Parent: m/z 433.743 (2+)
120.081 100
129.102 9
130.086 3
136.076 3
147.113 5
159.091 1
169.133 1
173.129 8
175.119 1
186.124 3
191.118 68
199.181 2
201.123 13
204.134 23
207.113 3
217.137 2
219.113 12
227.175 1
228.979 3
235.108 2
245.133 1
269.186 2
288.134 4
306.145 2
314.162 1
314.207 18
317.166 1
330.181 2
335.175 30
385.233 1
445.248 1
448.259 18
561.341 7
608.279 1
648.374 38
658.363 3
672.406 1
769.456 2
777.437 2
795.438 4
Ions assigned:
| m/z | ion |
|---|---|
| 120.081 | F immonium |
| 129.102 | y1-H2O |
| 130.086 | y1-NH3 |
| 147.113 | y1 |
| 173.129 | internal SL-CO |
| 186.124 | y2-H2O |
| 191.118 | a2 |
| 199.181 | internal LL-CO |
| 201.123 | internal SL |
| 204.134 | y2 |
| 207.113 | internal FS-CO |
| 217.137 | internal LM-CO |
| 219.113 | b2 |
| 227.175 | internal LL |
| 235.108 | internal FS |
| 245.133 | internal LM |
| 288.134 | b3-H2O |
| 306.145 | b3 |
| 314.207 | internal SLL |
| 317.166 | y3-H2O |
| 335.175 | y3 |
| 445.248 | internal SLLM |
| 448.259 | y4 |
| 561.341 | y5 |
| 648.374 | y6 |
| 777.437 | y7-H2O |
| 795.438 | y7 |
Best match: AFSLLMGK
Confidence: 0.99
Could also be: none
Chemical formula: C40H67N9O10S
Bonds covered: 7 of 7
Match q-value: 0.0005
Measured neutral mass: 865.471 Da
Residues the ladder does not order: none

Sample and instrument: Conditions of this sample: organism: Metallosphaera javensis and Candidatus Micrarchaeota ARM-1; material: whole cells; treatment: co-culture with symbiont ARM-1. The protease here was trypsin. Instrument: Orbitrap Exploris 480; fragmentation: HCD.